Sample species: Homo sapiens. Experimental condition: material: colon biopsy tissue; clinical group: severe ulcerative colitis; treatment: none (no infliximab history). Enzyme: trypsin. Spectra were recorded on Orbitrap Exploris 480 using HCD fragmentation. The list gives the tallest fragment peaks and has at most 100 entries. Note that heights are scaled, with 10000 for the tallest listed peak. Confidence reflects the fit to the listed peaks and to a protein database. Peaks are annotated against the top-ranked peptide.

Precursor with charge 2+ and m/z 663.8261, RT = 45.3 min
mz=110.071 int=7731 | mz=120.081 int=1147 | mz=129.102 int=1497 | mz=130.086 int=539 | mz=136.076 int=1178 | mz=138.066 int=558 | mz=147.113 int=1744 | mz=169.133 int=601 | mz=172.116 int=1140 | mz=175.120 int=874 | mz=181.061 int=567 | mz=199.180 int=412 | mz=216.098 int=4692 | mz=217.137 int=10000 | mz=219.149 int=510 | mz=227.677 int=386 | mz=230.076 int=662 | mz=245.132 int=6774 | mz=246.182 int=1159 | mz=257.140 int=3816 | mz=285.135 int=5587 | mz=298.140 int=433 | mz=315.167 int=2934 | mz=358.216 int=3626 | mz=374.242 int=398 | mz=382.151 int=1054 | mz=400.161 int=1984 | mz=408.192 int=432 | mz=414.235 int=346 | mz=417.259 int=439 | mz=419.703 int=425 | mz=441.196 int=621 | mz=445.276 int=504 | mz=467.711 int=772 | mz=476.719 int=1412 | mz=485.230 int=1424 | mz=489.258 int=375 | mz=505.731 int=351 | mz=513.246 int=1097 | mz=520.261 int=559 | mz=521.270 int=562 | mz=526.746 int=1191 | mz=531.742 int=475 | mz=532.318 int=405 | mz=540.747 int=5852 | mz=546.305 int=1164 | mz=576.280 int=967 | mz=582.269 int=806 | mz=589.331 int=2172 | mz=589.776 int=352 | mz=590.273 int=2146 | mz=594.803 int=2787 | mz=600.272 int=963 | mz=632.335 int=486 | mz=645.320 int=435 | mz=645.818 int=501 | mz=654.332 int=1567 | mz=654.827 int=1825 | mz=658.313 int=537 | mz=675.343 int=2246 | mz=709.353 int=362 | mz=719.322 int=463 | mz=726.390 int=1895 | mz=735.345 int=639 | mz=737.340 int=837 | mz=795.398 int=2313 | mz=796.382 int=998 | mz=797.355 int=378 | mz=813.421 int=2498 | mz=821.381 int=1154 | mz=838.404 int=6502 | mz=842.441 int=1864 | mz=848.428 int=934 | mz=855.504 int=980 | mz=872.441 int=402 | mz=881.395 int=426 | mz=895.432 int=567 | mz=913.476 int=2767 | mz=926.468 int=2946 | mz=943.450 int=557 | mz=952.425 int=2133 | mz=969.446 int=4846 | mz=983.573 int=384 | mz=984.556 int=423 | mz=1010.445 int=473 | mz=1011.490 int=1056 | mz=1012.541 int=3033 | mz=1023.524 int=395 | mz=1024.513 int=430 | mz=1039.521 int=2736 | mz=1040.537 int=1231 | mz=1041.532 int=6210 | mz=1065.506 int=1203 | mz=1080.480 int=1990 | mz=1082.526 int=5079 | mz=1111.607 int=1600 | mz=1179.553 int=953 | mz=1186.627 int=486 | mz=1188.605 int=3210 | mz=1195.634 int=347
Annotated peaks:
136.076,Imm-Y
175.120,y1
217.137,a2
245.132,b2
358.216,b3
417.259,y3
419.703,y6++
476.719,y7-NH3++
485.230,y7++
489.258,b4
546.305,y4
654.827,prec-H2O++
658.313,y5-NH3
675.343,y5
821.381,y6-NH3
838.404,y6
952.425,y7-NH3
969.446,y7
1065.506,y8-NH3
1082.526,y8
1195.634,y9
Putative peptide: MILMYEEK[+43.0058]AR
Estimated probability: 0.85
Other contenders: none
Modifications: carbamylation on K8
Formula: C57H95N15O17S2
Theoretical neutral mass: 1325.6472 Da
Measured neutral mass: 1325.638 Da
Order taken from the database: K8-A9